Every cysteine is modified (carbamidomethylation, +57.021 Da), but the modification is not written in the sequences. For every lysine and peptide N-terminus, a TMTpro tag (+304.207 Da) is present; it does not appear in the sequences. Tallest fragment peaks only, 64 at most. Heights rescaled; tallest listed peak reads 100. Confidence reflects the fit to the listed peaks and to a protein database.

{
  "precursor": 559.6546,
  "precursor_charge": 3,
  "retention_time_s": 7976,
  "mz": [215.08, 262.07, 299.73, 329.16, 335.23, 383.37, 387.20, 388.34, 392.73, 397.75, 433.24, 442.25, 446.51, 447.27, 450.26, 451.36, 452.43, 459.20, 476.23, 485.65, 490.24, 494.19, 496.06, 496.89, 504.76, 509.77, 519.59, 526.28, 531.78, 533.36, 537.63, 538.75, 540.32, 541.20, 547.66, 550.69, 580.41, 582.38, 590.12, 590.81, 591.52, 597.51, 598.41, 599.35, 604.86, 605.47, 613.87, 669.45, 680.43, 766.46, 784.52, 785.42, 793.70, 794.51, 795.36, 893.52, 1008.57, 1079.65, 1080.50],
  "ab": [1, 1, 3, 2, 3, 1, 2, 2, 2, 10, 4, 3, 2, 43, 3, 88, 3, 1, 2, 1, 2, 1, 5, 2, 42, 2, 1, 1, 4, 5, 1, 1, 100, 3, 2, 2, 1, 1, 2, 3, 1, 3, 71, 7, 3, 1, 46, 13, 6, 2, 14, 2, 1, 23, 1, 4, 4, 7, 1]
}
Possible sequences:
1) DLFNVDAFK, 99%
PTMs: only the fixed ones
Calculated monoisotopic mass: 1675.9431 Da
Precursor mass error: -0.6 ppm
Share of listed intensity explained: 88%
Measured neutral mass: 1675.942 Da
Assigned peaks: 451.36 y1 +K, 598.41 y2 +F, 299.73 y2 2+, 669.45 y3 +A, 335.23 y3 2+, 784.52 y4 +D, 392.73 y4 2+, 442.25 y5 2+ +V, 533.36 b2 +DL, 680.43 b3 +F, 794.51 b4 +N, 397.75 b4 2+, 893.52 b5 +V, 447.27 b5 2+, 1008.57 b6 +D, 504.76 b6 2+, 1079.65 b7 +A, 540.32 b7 2+, 613.87 b8 2+ +F, 604.86 b8-H2O 2+, 452.43 y1 isotope, 599.35 y2 isotope, 785.42 y4 isotope, 795.36 b4 isotope, 1080.50 b7 isotope

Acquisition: The sample material stems from Homo sapiens. Conditions of this sample: strain: HEK293T; material: cell lysate, soluble fraction after heating; treatment: thermal gradient 42-62 °C (PISA); fraction: 2. The proteins were cleaved with trypsin. Precursors were fragmented using CID; instrument: Orbitrap Eclipse. Fragment m/z values are accurate only to about 0.5.